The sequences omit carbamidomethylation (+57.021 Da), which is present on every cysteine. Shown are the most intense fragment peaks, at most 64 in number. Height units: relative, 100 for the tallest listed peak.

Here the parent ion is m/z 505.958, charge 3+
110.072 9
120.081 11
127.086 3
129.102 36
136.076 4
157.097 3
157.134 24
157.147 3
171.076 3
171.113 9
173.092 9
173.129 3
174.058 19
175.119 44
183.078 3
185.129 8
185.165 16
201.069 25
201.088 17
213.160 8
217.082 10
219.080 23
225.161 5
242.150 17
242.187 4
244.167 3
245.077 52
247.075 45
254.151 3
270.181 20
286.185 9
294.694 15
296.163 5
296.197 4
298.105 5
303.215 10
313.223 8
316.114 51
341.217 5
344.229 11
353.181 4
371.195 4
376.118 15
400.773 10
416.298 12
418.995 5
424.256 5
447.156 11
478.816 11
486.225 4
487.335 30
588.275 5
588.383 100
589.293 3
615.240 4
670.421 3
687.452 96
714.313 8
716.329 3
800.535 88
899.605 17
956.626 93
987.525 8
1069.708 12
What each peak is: 175.119 = y1, 303.215 = y2, 416.298 = y3, 487.335 = y4, 588.383 = y5, 294.694 = y5^2, 687.452 = y6, 344.229 = y6^2, 800.535 = y7, 400.773 = y7^2, 899.605 = y8, 956.626 = y9, 478.816 = y9^2, 1069.708 = y10, 247.075 = b2, 376.118 = b3, 447.156 = b4, 716.329 = b7, 286.185 = y2-17, 670.421 = y6-17, 219.080 = a2, 129.102 = internal GV-28, 157.097 = internal GV, 157.134 = internal AI-28, 171.113 = internal IG, 173.092 = internal TA, 183.078 = internal EA-18, 185.129 = internal AI, 185.165 = internal VI-28, 201.088 = internal EA, 213.160 = internal VI, 217.082 = internal DE-28, 242.150 = internal AIG, 242.187 = internal IK, 245.077 = internal DE, 270.181 = internal IGV, 298.105 = internal DEA-18, 313.223 = internal AIK, 316.114 = internal DEA, 341.217 = internal AIGV, 371.195 = internal EAIG
Proposed sequence: MDEAIGVIVTAIKR (99%)
Calculated mass: 1514.8490 Da; Intensity explained: 87%; Cleavages seen: 12 of 13; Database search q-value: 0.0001; Measured neutral mass: 1514.852 Da; Stretches of unproven order: M1-D2

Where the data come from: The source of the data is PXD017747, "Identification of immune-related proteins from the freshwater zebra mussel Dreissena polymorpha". Species: Dreissena polymorpha. The protease used was trypsin. The instrument in this experiment was Q Exactive HF.